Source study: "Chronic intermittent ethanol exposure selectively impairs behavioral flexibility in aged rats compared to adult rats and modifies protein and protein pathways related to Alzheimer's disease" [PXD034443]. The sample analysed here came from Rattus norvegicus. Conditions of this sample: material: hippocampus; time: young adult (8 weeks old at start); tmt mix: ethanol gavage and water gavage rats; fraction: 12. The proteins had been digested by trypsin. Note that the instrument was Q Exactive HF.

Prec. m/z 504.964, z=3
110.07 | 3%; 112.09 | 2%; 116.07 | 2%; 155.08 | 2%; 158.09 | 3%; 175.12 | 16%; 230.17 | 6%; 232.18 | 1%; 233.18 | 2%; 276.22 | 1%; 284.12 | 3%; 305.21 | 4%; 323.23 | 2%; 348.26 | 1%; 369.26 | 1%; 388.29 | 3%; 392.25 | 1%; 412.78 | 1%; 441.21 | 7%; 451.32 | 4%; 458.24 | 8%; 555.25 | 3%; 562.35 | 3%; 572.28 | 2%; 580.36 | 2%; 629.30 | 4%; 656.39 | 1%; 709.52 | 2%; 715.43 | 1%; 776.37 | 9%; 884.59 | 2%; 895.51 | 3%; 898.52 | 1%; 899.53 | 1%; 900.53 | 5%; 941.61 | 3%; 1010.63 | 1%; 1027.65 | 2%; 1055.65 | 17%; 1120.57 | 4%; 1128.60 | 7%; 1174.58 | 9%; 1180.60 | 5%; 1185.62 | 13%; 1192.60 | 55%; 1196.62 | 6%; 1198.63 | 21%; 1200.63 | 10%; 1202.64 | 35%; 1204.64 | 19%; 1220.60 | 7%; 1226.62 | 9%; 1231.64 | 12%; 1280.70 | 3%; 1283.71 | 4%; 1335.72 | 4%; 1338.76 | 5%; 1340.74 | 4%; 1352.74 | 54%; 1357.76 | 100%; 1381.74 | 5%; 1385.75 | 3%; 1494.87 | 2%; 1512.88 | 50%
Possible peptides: {"[+304.2071]-K[+304.2071]FGNPGER": "good, 90%"}
Monoisotopic mass: 1511.8706 Da; Backbone bonds with an ion: 5 of 7; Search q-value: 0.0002; Organism: Rattus norvegicus; Observed mass: 1511.870 Da; Order not fixed by the main ion series: P5-E7
Identified fragments: 1512.88 -> prec | 1055.65 -> b4 | 175.12 -> y1 | 776.37 -> y7 | 458.24 -> y4 | 441.21 -> y4-NH3 | 1338.76 -> b7 | 629.30 -> y6 | 305.21 -> intact tag | 158.09 -> y1-NH3 | 555.25 -> y5-NH3 | 941.61 -> b3 | 1027.65 -> a4 | 572.28 -> y5 | 112.09 -> R-NH3 immonium | 884.59 -> b2 | 709.52 -> a1 | 369.26 -> b1^2